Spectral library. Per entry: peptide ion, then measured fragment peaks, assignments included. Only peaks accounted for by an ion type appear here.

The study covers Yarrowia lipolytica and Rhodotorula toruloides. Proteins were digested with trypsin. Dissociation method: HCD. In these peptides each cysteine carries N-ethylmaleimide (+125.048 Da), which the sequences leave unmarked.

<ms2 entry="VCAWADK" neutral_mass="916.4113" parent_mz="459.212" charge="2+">
<masses>129.101 130.085 147.112 159.091 230.127 244.130 258.122 262.139 272.105 300.100 300.137 315.164 328.131 329.160 333.176 373.148 399.167 400.669 409.677 444.185 486.180 519.255 557.219 572.282 590.292 800.339 818.348</masses>
<heights>6 5 8 7 3 1 11 16 4 6 38 2 15 2 24 3 4 2 6 3 8 23 4 1 79 2 100</heights>
<ion>"y1-H2O" "y1-NH3" "y1" "W immonium" "int. AW-CO" "y2-H2O" "int. AW" "y2" "int. CA-CO" "int. CA" "a2" "y3-H2O" "b2" "int. AWA" "y3" "int. WAD" "b3" "y6-H2O++" "y6++" "int. AWAD" "int. CAW" "y4" "int. CAWA" "y5-H2O" "y5" "y6-H2O" "y6"</ion>
</ms2>
Certainty: 0.99

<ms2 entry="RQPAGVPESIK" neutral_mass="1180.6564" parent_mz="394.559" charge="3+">
<masses>129.101 130.085 147.112 173.128 191.612 197.128 199.106 201.123 226.118 227.101 227.131 255.641 257.173 260.195 268.140 285.166 287.165 296.123 314.134 347.228 425.259 427.218 453.256 458.260 476.271 482.282 493.251 510.277 555.311 573.323 581.351 609.345 729.412</masses>
<heights>16 9 11 2 1 2 3 2 2 9 4 4 2 3 3 31 33 6 17 11 3 5 6 3 8 9 2 100 4 70 18 14 9</heights>
<ion>"y1-H2O" "y1-NH3" "y1" "int. SI-CO" "b3++" "int. VP" "int. PE-CO" "int. SI" "int. QP" "int. PE" "b4++" "b5++" "a2" "y2" "b2-NH3" "b2" "y5++" "int. PES-H2O" "int. PES" "y3" "a4" "int. PESI" "b4" "y4-H2O" "y4" "a5" "b5-NH3" "b5" "y5-H2O" "y5" "a6" "b6" "y7"</ion>
</ms2>
Certainty: 0.99